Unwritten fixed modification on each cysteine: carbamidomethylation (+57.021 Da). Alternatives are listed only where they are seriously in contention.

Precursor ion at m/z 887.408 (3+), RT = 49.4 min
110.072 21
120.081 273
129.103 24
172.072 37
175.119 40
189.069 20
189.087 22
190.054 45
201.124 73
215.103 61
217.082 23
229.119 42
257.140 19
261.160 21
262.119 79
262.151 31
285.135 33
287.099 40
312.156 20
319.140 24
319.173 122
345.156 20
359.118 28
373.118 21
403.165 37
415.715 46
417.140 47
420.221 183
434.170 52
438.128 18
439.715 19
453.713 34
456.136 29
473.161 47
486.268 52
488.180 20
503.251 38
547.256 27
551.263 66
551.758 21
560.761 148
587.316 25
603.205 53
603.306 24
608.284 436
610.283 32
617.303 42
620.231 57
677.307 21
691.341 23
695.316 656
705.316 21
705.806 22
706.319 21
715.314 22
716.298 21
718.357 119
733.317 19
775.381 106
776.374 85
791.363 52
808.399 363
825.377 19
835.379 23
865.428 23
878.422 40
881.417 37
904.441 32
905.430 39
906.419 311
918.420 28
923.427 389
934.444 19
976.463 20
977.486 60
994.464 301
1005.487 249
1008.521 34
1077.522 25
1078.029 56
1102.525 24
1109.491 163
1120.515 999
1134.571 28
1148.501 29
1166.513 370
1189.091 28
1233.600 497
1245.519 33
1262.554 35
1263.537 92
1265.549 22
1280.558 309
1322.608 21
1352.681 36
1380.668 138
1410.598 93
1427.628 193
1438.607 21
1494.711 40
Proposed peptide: DTLRTMGMVDIFNGDADLSGMTGSR
Posterior probability: 99%
Formula: C108H178N32O40S3; Calculated mass: 2659.2040 Da; Species: Homo sapiens; Precursor neutral mass: 2659.202 Da
Matched peaks: 120.081 is imm F; 172.072 is internal NG; 175.119 is y1; 189.069 is internal MG; 189.087 is a2; 201.124 is internal LS; 215.103 is internal VD; 217.082 is b2; 229.119 is internal DI; 261.160 is internal IF; 262.119 is internal FN; 262.151 is y2; 287.099 is internal NGD; 312.156 is b3-H2O; 319.140 is internal FNG; 319.173 is y3; 359.118 is internal GDAD; 403.165 is internal GMVD; 420.221 is y4; 434.170 is internal FNGD; 453.713 is b8²⁺; 486.268 is b4; 503.251 is b9²⁺; 551.263 is y5; 551.758 is b10-H2O²⁺; 560.761 is b10²⁺; 587.316 is b5; 608.284 is y6; 617.303 is b11²⁺; 677.307 is y7-H2O; 695.316 is y7; 705.316 is y14-H2O²⁺; 705.806 is y14-NH3²⁺; 718.357 is b6; 775.381 is b7; 776.374 is b14²⁺; 808.399 is y8; 825.377 is b15-NH3²⁺; 878.422 is a8; 906.419 is b8; 923.427 is y9; 976.463 is y10-H2O; 977.486 is a9; 994.464 is y10; 1005.487 is b9; 1109.491 is y11; 1120.515 is b10; 1148.501 is y12-H2O; 1166.513 is y12; 1233.600 is b11; 1262.554 is y13-H2O; 1263.537 is y13-NH3; 1280.558 is y13; 1352.681 is a12; 1380.668 is b12; 1410.598 is y14-NH3; 1427.628 is y14; 1494.711 is b13

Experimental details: Origin (species): Homo sapiens. Digestion enzyme: trypsin. MS/MS fragmentation: HCD.